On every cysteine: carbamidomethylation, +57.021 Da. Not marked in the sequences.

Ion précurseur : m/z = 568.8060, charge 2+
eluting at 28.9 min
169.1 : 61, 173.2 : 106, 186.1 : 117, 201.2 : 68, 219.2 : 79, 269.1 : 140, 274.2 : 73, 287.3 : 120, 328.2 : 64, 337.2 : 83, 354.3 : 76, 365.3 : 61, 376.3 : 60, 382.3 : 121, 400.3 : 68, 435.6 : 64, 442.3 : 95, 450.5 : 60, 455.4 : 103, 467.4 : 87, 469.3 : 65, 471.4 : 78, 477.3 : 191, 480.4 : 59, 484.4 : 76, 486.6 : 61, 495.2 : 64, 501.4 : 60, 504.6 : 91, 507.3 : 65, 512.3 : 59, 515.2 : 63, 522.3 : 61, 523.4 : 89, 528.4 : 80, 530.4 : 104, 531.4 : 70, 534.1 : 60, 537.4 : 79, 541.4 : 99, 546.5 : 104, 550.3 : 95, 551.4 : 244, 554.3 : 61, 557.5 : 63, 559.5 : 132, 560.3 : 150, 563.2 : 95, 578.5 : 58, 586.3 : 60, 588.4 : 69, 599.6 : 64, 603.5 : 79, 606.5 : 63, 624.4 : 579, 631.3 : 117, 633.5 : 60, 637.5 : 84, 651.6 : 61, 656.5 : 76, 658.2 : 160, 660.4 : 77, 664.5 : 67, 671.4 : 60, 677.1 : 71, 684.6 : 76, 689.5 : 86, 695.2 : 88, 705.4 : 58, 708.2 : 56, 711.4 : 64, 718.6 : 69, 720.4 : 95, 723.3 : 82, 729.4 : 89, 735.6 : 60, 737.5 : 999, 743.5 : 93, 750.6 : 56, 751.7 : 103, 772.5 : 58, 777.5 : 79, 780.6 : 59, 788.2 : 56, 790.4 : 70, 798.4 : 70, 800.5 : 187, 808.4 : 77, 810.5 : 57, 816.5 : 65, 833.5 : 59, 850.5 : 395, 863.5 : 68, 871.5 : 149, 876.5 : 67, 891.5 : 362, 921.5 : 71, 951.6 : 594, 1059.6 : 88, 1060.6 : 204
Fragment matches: 376.3: y3 +NSR, 477.3: y4 +T, 624.4: y5 +F, 737.5: y6 +I, 850.5: y7 +I, 951.6: y8 +T, 186.1: b2 +GQ, 287.3: b3 +T, 400.3: b4 +I, 660.4: b6 +IF, 720.4: y6-17, 833.5: y7-17, 169.1: b2-17, 269.1: b3-18, 382.3: b4-18, 743.5: b7-18
Assignment: GQTIIFTNSR
How sure: 99%
Modifications: none
Elemental formula: C49H81N15O16
Mass error: -1.0 ppm
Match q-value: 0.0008
Neutral mass: 1135.597 Da
Order not fixed by the main ion series: G1-Q2, N8-R10

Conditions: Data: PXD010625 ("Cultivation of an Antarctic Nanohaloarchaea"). The study cultivates the Antarctic nanohaloarchaeon Candidatus Nanohaloarchaeum antarcticus and shows it depends on the haloarchaeal host Halorubrum lacusprofundi. Proteomics of an enrichment co-culture rich in the nanohaloarchaeon assessed its metabolic pathways and the very large SPEARE protein. Protein from one culture was separated by gel electrophoresis into molecular-weight slices, and each slice was analysed. The digesting enzyme was trypsin. The experiment used Orbitrap Fusion Lumos as its mass spectrometer. Fragment m/z values are accurate only to about 0.5.